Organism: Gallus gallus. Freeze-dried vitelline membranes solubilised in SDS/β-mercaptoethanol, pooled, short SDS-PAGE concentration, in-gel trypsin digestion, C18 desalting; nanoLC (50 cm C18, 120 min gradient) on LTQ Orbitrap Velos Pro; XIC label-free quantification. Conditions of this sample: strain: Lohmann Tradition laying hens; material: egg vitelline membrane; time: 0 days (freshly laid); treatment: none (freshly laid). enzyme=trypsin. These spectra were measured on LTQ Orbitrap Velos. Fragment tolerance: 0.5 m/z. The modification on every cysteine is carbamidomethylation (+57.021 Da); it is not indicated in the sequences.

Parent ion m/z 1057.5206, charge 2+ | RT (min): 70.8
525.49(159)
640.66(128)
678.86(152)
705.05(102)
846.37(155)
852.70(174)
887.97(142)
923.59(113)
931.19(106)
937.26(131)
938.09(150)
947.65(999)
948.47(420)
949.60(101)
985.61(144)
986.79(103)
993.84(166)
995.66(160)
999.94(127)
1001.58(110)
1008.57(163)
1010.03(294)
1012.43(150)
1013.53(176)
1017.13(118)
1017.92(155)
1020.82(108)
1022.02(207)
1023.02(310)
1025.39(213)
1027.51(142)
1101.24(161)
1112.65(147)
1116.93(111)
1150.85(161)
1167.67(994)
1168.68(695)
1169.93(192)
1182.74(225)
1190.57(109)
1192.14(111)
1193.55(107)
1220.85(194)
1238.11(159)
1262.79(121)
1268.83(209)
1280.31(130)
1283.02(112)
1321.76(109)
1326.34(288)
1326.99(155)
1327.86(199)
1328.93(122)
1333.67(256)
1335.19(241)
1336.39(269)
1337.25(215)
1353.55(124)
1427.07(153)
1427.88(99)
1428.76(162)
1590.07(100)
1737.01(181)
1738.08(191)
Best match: LQLNNLRAEDTGTYFCAK
Reliability: 99%
Could also be: none in contention
Elemental formula: C91H144N26O30S
Monoisotopic mass: 2113.0262 Da
Error: +0.2 ppm
Intensity explained: 39%
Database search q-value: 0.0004
From protein: Ig-like domain-containing protein (A0A8V0XL71)
Position in protein: 83-100
Species: Gallus gallus
Residues whose order the peaks leave open: L1-Q2, L3-R7, E9-D10, G12-T13, C16-K18
Marked peaks: [(525.49, "y4"), (846.37, "y7"), (852.70, "b7"), (923.59, "b8"), (937.26, "y16^2+"), (947.65, "y8"), (948.47, "y8 isotope"), (1167.67, "b10"), (1168.68, "b10 isotope"), (1262.79, "y11"), (1268.83, "b11"), (1427.07, "b13"), (1427.88, "b13 isotope"), (1590.07, "b14"), (1737.01, "b15"), (1738.08, "b15 isotope")]